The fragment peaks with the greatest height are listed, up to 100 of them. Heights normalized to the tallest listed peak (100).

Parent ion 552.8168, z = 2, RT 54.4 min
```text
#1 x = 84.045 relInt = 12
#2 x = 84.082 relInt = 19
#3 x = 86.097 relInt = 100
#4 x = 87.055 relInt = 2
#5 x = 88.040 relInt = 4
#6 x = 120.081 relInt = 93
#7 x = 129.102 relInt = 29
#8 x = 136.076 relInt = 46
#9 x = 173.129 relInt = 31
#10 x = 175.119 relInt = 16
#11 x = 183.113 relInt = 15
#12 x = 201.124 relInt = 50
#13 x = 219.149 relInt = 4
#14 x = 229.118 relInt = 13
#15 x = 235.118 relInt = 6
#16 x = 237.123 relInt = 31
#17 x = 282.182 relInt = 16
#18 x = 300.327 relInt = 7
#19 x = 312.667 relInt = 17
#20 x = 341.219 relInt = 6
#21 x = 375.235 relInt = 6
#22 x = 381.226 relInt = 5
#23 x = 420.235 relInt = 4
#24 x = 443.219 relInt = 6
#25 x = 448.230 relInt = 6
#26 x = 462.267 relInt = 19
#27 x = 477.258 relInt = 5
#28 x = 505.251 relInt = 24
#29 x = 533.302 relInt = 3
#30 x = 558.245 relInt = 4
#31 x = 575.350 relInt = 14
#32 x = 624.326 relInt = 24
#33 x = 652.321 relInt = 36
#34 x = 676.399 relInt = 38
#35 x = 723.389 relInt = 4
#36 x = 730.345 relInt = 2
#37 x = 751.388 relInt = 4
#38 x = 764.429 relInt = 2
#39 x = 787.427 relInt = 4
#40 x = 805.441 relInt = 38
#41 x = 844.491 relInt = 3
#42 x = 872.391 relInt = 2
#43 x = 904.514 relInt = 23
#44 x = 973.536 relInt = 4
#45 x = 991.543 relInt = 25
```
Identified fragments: 175.119 (y1 +R), 375.235 (y3 +SL), 462.267 (y4 +S), 575.350 (y5 +I), 676.399 (y6 +T), 805.441 (y7 +E), 904.514 (y8 +V), 991.543 (y9 +S), 201.124 (b2 +IS), 787.427 (y7-H2O), 973.536 (y9-H2O), 183.113 (b2-H2O), 282.182 (b3-H2O), 173.129 (a2), 229.118 (int. VE), 84.045 (immonium E-H2O), 86.097 (immonium L/I)
Candidate sequences:
  ISVETISSLR: 99%
Molecular formula: C47H85N13O17
Calculated monoisotopic mass: 1103.6186 Da
Intensity explained: 52%
Backbone bonds with an ion: 8 of 9
Protein's organism: Mus musculus

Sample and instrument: Sample: Mus musculus. The study asks how the Xist-binding protein SPEN mediates gene silencing during X-chromosome loss of activity in mouse embryos and embryonic stem cells. Proteomics after GFP-trap pull-down from nuclear extracts was used to identify protein partners of SPEN's SPOC domain. The sample: material: nuclear extract; extract: GFP-trap immunoprecipitate. Digest: trypsin. Acquisition: HCD on Q Exactive HF-X.